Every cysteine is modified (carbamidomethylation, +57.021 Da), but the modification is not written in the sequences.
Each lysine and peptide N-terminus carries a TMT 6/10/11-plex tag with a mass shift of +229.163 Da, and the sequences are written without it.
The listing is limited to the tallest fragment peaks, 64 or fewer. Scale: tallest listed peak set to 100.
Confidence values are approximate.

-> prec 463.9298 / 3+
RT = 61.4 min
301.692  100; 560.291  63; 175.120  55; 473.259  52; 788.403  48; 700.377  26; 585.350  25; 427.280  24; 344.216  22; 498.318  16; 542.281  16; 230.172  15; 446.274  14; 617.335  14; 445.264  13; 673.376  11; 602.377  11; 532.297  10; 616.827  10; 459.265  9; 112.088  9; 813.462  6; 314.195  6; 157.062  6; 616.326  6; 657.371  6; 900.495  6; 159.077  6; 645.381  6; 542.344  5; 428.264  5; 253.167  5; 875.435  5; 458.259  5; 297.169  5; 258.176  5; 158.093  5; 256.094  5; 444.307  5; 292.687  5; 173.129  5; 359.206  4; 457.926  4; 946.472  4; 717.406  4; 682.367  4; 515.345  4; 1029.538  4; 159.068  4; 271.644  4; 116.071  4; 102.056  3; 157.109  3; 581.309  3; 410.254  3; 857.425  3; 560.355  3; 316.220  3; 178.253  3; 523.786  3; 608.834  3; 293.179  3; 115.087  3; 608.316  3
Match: NESLDSALRR (near certain, 99%)
Modifications: only the fixed ones | Molecular formula: C54[13C]4H101N18[15N]O20 | Calculated mass: 1388.7575 Da | Protein: Small ribosomal subunit protein bS21 (rpsU, B8FUM7) | Protein positions: 9-18 | Taxon: Desulfitobacterium hafniense | Neutral mass: 1388.768 Da
Identified fragments: 301.692 -> y5^2+ | 560.291 -> b3 | 175.120 -> y1 | 473.259 -> b2 | 788.403 -> b5 | 700.377 -> y6-NH3 | 585.350 -> y5-NH3 | 427.280 -> y3-NH3 | 344.216 -> b1 | 498.318 -> y4-NH3 | 542.281 -> b3-H2O | 230.172 -> tag ion | 445.264 -> a2 | 673.376 -> b4 | 602.377 -> y5 | 532.297 -> a3 | 459.265 -> y8^2+ | 112.088 -> immonium R-NH3 | 813.462 -> y7-NH3 | 314.195 -> y2-NH3 | 900.495 -> y8-NH3 | 159.077 -> int SA | 645.381 -> a4 | 428.264 -> int SALR | 875.435 -> b6 | 458.259 -> precursor-H2O^3+ iso1 | 258.176 -> y4^2+ | 158.093 -> y1-NH3 | 444.307 -> y3 | 292.687 -> y5-H2O^2+ | 359.206 -> y6^2+ | 457.926 -> precursor-H2O^3+ | 946.472 -> b7 | 717.406 -> y6 | 515.345 -> y4 | 1029.538 -> y9-NH3 | 102.056 -> immonium E | 157.109 -> y1-H2O | 857.425 -> b6-H2O | 316.220 -> a1 | 523.786 -> y9^2+ | 293.179 -> y5-NH3^2+

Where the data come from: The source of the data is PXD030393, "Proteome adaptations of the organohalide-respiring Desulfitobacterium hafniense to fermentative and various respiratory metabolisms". In terms of species, the sample is from Desulfitobacterium hafniense DCB-2. Sample conditions: strain: DCB-2; material: cells; extract: OFF-Gel peptide fraction; fraction: 08. Peptides were produced with trypsin as the protease. The fragmentation method was HCD, and the measurements were made on Orbitrap Fusion Lumos.